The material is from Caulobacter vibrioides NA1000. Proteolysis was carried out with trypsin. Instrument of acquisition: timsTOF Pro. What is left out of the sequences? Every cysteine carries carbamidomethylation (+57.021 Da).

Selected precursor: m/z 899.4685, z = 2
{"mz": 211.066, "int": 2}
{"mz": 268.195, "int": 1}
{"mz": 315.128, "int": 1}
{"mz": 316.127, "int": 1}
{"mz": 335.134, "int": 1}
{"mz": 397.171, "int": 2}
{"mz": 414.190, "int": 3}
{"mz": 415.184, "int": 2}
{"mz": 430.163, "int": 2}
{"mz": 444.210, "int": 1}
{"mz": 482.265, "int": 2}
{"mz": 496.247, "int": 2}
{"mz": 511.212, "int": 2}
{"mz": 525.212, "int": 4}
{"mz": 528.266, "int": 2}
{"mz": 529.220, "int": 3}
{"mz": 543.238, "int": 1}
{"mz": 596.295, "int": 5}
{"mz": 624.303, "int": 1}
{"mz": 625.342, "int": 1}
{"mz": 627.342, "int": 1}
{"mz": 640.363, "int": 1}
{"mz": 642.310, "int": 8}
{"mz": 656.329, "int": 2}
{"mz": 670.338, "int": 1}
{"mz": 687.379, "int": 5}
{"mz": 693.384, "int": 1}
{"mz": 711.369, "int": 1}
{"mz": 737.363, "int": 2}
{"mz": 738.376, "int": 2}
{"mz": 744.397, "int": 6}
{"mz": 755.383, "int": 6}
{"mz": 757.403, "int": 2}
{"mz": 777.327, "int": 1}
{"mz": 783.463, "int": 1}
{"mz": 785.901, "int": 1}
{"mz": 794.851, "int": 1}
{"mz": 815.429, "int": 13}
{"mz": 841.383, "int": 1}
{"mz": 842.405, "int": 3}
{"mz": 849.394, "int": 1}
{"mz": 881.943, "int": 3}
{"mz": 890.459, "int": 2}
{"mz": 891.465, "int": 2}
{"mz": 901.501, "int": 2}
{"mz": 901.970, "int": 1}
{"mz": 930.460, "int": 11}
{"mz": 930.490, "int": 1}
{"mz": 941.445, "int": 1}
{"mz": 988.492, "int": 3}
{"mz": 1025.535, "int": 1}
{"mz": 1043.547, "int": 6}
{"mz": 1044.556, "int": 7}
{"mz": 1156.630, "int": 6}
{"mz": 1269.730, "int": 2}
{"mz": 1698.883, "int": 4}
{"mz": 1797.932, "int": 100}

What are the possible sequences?
VQADDLILDAGPESAKR (high)

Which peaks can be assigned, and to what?
1797.93 prec | 815.43 y8 | 930.46 y9 | 642.31 b6 | 1044.56 y10 13C | 1156.63 y11 | 1043.55 y10 | 744.40 y7 | 755.38 b7 | 687.38 y6 | 1698.88 y16 | 529.22 b5 | 738.38 b7-NH3 | 511.21 b5-H2O | 1269.73 y12 | 397.17 b4-NH3 | 890.46 prec-H2O++ | 415.18 internal ADDL | 785.90 y15++ | 1025.54 y10-H2O | 315.13 internal QAD | 624.30 b6-H2O